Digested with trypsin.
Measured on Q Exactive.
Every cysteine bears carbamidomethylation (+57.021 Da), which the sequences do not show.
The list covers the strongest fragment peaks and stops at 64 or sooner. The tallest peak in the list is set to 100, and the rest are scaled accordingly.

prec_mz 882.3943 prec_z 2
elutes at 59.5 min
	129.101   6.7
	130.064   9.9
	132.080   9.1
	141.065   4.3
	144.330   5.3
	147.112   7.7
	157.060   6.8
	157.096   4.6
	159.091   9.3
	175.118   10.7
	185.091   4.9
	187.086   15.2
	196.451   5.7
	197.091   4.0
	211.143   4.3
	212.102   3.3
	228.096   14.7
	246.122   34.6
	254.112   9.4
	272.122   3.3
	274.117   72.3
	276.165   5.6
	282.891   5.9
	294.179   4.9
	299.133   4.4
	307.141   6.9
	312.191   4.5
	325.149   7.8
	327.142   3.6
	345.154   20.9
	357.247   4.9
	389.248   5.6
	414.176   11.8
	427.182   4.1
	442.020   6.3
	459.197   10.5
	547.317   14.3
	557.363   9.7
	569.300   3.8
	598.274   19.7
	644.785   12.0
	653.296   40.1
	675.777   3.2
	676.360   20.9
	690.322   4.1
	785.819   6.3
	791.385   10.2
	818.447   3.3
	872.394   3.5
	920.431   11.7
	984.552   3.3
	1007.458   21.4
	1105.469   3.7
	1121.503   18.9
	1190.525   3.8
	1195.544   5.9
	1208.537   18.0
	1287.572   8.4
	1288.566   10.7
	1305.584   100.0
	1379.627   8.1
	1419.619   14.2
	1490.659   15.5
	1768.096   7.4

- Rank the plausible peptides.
  SWANPSNSEDEGTLTR
Confidence: 0.99

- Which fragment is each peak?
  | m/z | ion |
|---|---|
| 175.12 | y1 |
| 276.17 | y2 |
| 389.25 | y3 |
| 547.32 | y5 |
| 676.36 | y6 |
| 791.39 | y7 |
| 920.43 | y8 |
| 1007.46 | y9 |
| 1121.50 | y10 |
| 1208.54 | y11 |
| 1305.58 | y12 |
| 653.30 | y12++ |
| 1419.62 | y13 |
| 1490.66 | y14 |
| 274.12 | b2 |
| 345.15 | b3 |
| 459.20 | b4 |
| 1190.53 | y11-H2O |
| 1287.57 | y12-H2O |
| 1288.57 | y12-NH3 |
| 644.79 | y12-NH3++ |
| 327.14 | b3-H2O |
| 246.12 | a2 |
| 157.10 | internal-PS-CO |
| 185.09 | internal-PS |
| 212.10 | internal-NP |
| 299.13 | internal-NPS |
| 159.09 | Imm-W |

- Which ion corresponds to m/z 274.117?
  m/z 274.117: b2, the first 2 residues (SW), charge 1+.

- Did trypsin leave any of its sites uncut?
  No site was missed.